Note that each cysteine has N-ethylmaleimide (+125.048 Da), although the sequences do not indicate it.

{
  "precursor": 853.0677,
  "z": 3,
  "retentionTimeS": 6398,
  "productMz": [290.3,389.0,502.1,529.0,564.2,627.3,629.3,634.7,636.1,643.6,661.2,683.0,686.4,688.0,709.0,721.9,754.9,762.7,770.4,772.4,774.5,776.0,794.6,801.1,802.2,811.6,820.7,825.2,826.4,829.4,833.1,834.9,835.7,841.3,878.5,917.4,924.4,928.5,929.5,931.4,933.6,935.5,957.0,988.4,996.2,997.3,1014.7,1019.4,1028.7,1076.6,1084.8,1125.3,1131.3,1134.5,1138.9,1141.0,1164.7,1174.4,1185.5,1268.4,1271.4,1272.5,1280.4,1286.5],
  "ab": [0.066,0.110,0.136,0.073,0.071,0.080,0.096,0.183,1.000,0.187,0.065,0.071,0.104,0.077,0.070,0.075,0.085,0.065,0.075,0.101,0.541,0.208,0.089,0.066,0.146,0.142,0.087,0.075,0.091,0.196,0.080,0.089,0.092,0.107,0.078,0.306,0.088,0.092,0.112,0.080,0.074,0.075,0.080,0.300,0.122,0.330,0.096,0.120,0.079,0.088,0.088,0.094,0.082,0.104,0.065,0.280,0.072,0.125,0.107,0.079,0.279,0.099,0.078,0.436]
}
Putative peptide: YLTLTHNCNTPWADNWLVDR
Certainty: 99%
Modifications: only the fixed ones
Mass error: -1.7 ppm
Cleavages seen: 11 of 19
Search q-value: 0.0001
Protein: Dipeptidase 1 (Dpep1, P31428)
Protein's organism: Mus musculus
Precursor neutral mass: 2556.181 Da
Order taken from the database: Y1-L2, T3-N9, D19-R20
Ion assignments:
290.3 y2
389.0 y3
502.1 y4
564.2 a5
627.3 y10-H2O^2+
634.7 b10-H2O^2+
636.1 y10^2+
643.6 b10^2+
802.2 y6
820.7 b13^2+
825.2 b7-H2O
878.5 b14^2+
917.4 y7
935.5 b15^2+
988.4 y8
1019.4 b16-H2O^2+
1084.8 b17^2+
1134.5 b18^2+
1141.0 y18^2+
1174.4 y9
1185.5 b9
1268.4 b10-H2O
1271.4 y10
1272.5 y10 isotope
1286.5 b10

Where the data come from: Protease: trypsin. The measurements used Orbitrap Fusion Lumos as the mass spectrometer and CID for fragmentation. Expect fragment mass errors of up to 0.5 m/z.